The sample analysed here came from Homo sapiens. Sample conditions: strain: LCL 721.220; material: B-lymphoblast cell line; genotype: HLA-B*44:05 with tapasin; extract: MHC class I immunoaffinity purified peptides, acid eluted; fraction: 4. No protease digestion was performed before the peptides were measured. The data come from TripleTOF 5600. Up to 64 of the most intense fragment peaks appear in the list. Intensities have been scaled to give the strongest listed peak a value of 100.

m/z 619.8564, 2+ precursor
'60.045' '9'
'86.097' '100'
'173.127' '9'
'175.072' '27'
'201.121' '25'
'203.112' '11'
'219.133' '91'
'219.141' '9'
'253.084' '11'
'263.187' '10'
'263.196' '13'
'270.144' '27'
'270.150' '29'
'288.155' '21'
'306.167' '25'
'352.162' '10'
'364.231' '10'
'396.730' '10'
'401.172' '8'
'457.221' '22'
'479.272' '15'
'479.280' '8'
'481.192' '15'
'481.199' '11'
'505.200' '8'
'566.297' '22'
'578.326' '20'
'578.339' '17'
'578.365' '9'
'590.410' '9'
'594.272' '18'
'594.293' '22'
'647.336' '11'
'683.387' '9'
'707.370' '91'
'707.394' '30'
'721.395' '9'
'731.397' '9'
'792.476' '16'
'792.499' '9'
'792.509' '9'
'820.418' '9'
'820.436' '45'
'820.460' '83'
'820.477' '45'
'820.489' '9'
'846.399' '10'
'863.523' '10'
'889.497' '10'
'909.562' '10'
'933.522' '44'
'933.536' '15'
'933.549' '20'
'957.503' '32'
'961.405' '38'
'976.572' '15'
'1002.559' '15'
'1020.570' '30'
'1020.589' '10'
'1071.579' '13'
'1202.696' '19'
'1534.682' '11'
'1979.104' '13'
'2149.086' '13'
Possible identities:
1. ILHDVELLSSL (prob. 99%)
Elemental formula: C56H95N13O18
Mass error: +5.2 ppm
Matched intensity: 41%
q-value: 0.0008
Protein match: Alpha-mannosidase 2C1 (MAN2C1, Q9NTJ4)
Location: 539-549
Observed mass: 1237.698 Da
Interpreted peaks: 60.045 = imm(S), 86.097 = imm(L/I), 201.121 = y2-H2O, 219.133 = y2, 288.155 = y3-H2O, 306.167 = y3, 352.162 = int. HDV, 364.231 = b3, 481.199 = int. HDVE, 578.326 = b5, 707.370 = b6, 820.460 = b7, 933.536 = b8, 1002.559 = b9-H2O, 1020.570 = b9